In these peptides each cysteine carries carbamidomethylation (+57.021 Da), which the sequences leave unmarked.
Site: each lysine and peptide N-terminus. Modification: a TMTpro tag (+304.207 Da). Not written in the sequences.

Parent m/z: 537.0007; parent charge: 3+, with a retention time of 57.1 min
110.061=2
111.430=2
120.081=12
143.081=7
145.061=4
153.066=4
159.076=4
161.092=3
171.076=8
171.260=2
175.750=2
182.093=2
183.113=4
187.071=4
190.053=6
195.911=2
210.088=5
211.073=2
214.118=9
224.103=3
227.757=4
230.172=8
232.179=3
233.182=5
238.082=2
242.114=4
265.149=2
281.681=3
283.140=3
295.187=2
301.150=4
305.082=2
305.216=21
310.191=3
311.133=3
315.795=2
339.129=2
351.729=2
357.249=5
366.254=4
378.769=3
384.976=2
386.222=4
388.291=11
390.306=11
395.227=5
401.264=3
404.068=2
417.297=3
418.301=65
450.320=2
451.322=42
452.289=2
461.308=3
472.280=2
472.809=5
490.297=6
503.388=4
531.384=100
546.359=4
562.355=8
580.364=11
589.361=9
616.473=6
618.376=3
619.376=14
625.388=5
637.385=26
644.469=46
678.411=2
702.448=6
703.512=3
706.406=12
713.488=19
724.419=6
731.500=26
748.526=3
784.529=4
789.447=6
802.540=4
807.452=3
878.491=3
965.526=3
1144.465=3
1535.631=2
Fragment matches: no assignments
Proposed peptide: unidentified
Precursor neutral mass: 1607.980 Da

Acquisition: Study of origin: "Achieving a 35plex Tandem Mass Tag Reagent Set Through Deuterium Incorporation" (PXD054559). Sample source (organism): Homo sapiens. Recorded for this sample: material: cells. Protease for the digest: trypsin. Fragmentation | HCD.